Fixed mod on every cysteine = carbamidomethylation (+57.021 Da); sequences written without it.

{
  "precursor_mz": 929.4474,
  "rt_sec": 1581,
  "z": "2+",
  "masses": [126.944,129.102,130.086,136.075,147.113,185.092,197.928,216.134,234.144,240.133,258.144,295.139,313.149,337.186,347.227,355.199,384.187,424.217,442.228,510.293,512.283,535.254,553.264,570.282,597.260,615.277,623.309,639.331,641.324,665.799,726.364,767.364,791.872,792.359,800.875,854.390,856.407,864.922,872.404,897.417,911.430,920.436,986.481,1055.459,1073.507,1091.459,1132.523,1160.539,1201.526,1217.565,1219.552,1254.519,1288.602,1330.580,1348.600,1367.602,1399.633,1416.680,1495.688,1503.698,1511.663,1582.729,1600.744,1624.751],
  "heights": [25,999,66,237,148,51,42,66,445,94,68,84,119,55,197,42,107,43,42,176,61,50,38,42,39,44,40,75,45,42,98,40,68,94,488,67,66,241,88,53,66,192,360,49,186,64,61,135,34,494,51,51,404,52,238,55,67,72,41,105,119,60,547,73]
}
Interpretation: [Acetyl]-SKPSQAGSSPYSEYISK
Match confidence: 99%
Mods: acetylation on the N-terminus
Elemental formula: C81H124N20O30
Theoretical neutral mass: 1856.8792 Da
Mass error: +0.6 ppm
Intensity explained: 90%
Cleavages seen: 15 of 16
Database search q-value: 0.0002
Annotated peaks:
129.102 y1-H2O
130.086 y1-NH3
136.075 imm(Y)
147.113 y1
185.092 int(PS)
216.134 y2-H2O
234.144 y2
240.133 b2-H2O
258.144 b2
295.139 int(PSQ-H2O)
313.149 int(PSQ)
337.186 b3-H2O
347.227 y3
355.199 b3
384.187 b8-H2O^2
424.217 b4-H2O
442.228 b4
510.293 y4
553.264 b5-NH3
570.282 b5
623.309 b6-H2O
639.331 y5
641.324 b6
665.799 b13-H2O^2
726.364 y6
767.364 b8-H2O
791.872 y15-H2O^2
792.359 y15-NH3^2
800.875 y15^2
854.390 b9-H2O
864.922 y16^2
872.404 b9
920.436 precursor-H2O^2
986.481 y8
1073.507 y9
1132.523 b11
1160.539 y10
1217.565 y11
1219.552 b12
1288.602 y12
1330.580 b13-H2O
1348.600 b13
1399.633 y13-NH3
1503.698 y14
1511.663 b14
1582.729 y15-H2O
1600.744 y15
1624.751 b15

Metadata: The protein sample was treated with trypsin for digestion. The fragments were produced by HCD.